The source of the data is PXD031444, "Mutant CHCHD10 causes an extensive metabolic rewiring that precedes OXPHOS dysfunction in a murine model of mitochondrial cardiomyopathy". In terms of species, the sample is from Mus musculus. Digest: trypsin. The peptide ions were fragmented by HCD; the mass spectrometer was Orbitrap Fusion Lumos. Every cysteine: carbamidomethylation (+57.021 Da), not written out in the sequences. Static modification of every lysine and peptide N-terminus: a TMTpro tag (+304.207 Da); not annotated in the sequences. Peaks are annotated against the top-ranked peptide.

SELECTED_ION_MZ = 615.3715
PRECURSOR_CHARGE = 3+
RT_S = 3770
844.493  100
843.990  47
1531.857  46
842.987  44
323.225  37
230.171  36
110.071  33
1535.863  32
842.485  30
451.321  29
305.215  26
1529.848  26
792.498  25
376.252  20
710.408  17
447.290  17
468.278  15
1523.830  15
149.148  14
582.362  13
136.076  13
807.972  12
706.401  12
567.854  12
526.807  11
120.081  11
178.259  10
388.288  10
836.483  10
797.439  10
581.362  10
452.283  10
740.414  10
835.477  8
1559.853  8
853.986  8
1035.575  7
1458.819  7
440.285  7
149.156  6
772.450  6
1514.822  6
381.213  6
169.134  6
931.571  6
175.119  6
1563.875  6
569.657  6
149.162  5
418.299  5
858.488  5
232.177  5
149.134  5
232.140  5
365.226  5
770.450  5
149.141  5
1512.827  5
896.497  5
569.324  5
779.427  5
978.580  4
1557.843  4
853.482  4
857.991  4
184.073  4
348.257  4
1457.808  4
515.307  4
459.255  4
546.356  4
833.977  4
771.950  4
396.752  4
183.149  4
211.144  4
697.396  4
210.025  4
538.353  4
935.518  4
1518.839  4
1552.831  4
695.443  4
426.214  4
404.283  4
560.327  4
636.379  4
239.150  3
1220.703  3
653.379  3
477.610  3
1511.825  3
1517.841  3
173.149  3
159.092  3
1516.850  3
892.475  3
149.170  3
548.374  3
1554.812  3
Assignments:
Imm-Y 136.076
tag ion 305.215
y4++ 396.752
a1+ 440.285
y1+ 451.321
b1+ 468.278
b6++ 526.807
y7++ 567.854
b2+ 581.362
y2+ 582.362
y3+ 695.443
b9++ 697.396
b3+ 710.408
b4-H2O+ 779.427
y4+ 792.498
b4+ 797.439
y5-NH3+ 931.571
b6-NH3+ 1035.575
Rank 1: YLESVRPLMK
Conf.: 0.99
Modifications: only the fixed ones
Calculated mass: 1843.0887 Da
Share of listed intensity explained: 20%
Bonds covered: 8 of 9
Species: Mus musculus
Residues whose order the peaks leave open: V5-R6